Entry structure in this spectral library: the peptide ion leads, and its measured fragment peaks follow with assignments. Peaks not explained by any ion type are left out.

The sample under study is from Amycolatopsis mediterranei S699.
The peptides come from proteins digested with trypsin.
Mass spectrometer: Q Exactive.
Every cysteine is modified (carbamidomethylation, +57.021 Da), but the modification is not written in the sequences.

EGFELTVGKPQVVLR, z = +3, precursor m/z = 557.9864
120.081;710 = F immonium
169.061;64 = b2-H2O
173.128;172 = int TV-CO
175.119;93 = y1
186.123;396 = int GK
187.071;129 = b2
197.128;54 = int LT-H2O
201.123;111 = int TV
215.139;138 = int LT
243.133;35 = int EL
249.122;61 = int FE-CO
277.118;260 = int FE
316.129;95 = b3-H2O
334.139;69 = b3
356.229;186 = y6^2
390.204;27 = int FEL
420.275;54 = y7^2
445.168;117 = b4-H2O
448.786;168 = y8^2
486.339;53 = y4
498.322;148 = y9^2
548.845;254 = y10^2
596.382;28 = y11-H2O^2
605.388;157 = y11^2
614.394;57 = y5
660.902;67 = y12-H2O^2
711.451;999 = y6
896.569;278 = y8
995.633;54 = y9
Assignment confidence: confident, 99%

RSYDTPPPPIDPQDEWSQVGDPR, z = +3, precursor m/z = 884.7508
226.119;50 = int PQ
272.171;999 = y2
341.144;63 = int DPQ
351.662;59 = b6-H2O^2
360.669;87 = b6^2
409.196;115 = b7^2
423.221;51 = int PPID
470.188;50 = int PQDE
522.231;109 = b4
543.288;46 = y5
605.270;83 = b5-H2O
617.327;70 = int PPPPID
623.277;265 = b5
671.352;37 = y6
707.315;81 = y12^2
720.328;49 = b6
758.376;118 = y7
817.380;56 = b7
944.459;92 = y8
1124.589;91 = b10
1188.516;55 = y10
1239.601;353 = b11
1413.626;77 = y12
Assignment confidence: confident, 99%

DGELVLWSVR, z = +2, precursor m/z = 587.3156
86.097;999 = L/I immonium
102.055;149 = E immonium
173.056;86 = b2
175.119;266 = y1
302.097;691 = b3
361.219;108 = y3
415.183;152 = b4
547.297;369 = y4
660.380;833 = y5
759.453;611 = y6
872.531;337 = y7
Assignment confidence: confident, 99%